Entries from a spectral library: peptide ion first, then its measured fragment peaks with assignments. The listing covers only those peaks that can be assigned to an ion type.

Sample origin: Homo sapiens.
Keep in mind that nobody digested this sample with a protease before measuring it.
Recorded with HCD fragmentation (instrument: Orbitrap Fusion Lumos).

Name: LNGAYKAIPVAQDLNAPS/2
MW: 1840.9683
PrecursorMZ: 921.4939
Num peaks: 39
136.075 8 Y immonium
169.097 5 int. AP
169.133 8 int. PV-CO
186.087 3 int. NA
197.128 4 int. PV
203.102 100 y2
228.134 7 b2
244.092 4 int. QD
268.165 4 int. PVA
274.139 11 y3
285.155 5 b3
292.165 4 int. YK
315.129 8 int. AQD
343.161 4 int. DLN
356.193 5 b4
396.224 6 int. PVAQ
406.171 4 int. NGAY
414.197 6 int. VAQD
511.250 20 int. PVAQD
519.257 4 b5
624.338 7 int. PVAQDL
647.352 5 b6
671.362 8 b13 2+
700.377 7 b7-H2O
718.387 34 b7
803.479 5 a8
811.935 4 b16-NH3 2+
814.446 7 b8-NH3
820.443 20 b16 2+
831.472 70 b8
994.477 5 y10-NH3
1011.505 8 y10
1027.596 18 b10
1098.631 13 b11
1226.686 4 b12
1341.714 12 b13
1454.794 6 b14
1568.843 7 b15
1639.879 14 b16
Confidence in the match: 99%

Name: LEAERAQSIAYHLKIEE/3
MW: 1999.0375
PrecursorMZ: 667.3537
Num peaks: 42
136.075 66 Y immonium
148.060 37 y1
215.139 79 a2
243.133 67 b2
259.092 53 y2-H2O
277.103 14 y2
314.171 16 b3
384.715 33 y6 2+
434.220 12 b8-H2O 2+
443.224 19 b8 2+
466.246 25 y7 2+
485.251 12 int. IAYH
501.766 19 y8 2+
518.281 27 y4
586.645 11 y15 3+
631.368 39 y5
661.346 16 precursor-H2O 3+
661.684 33 precursor-H2O 3+ 13C
685.344 41 b12 2+
741.894 26 b13 2+
768.423 52 y6
796.929 18 b14-H2O 2+
798.415 14 b7
805.935 77 b14 2+
853.473 16 b15-H2O 2+
853.974 24 b15-H2O 2+ 13C
862.479 33 b15 2+
862.978 41 b15 2+ 13C
867.435 17 b8-H2O
870.458 31 y15-H2O 2+
879.462 100 y15 2+
885.441 65 b8
927.000 30 b16 2+
931.489 37 y7
934.981 11 y16-H2O 2+
943.983 60 y16 2+
970.534 14 a9
998.525 25 b9
1002.524 49 y8
1069.563 47 b10
1204.634 11 a11
1232.626 51 b11
Confidence in the match: 99%

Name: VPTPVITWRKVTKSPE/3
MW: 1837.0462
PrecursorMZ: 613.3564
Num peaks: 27
169.133 13 a2
171.113 14 int. PT-CO
181.097 2 int. PT-H2O
197.128 16 b2
199.108 20 int. PT
245.113 22 y2
280.165 2 b3-H2O
298.176 10 b3
332.145 7 y3
514.299 28 y13 3+
547.982 7 y14 3+
561.288 2 y5
580.333 23 y15 3+
607.351 2 precursor-H2O 3+
616.343 5 y10 2+
672.885 12 y11 2+
681.407 2 b12-NH3 2+
722.419 7 y12 2+
761.940 4 y13-H2O 2+
770.946 100 y13 2+
797.484 2 b14 2+
812.464 3 y14-H2O 2+
821.470 34 y14 2+
860.994 2 y15-H2O 2+
861.494 3 y15-H2O 2+ 13C
869.996 21 y15 2+
1231.682 2 y10
Confidence in the match: 99%

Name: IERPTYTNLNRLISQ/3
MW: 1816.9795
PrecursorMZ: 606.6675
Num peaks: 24
130.050 23 y1-NH3
136.076 26 Y immonium
147.076 50 y1
216.098 11 y2-H2O
217.082 24 y2-NH3
234.108 82 y2
243.133 7 b2
399.235 9 b3
597.336 13 b5
671.349 9 b11-NH3 2+
679.862 34 b11 2+
727.892 9 b12-NH3 2+
730.420 46 y6
736.406 42 b12 2+
760.399 22 b6
784.438 18 b13-NH3 2+
792.946 100 b13 2+
827.458 17 b14-H2O 2+
827.956 23 b14-NH3 2+
836.462 39 b14 2+
843.506 17 y7
861.445 13 b7
957.549 17 y8
975.489 29 b8
Confidence in the match: 99%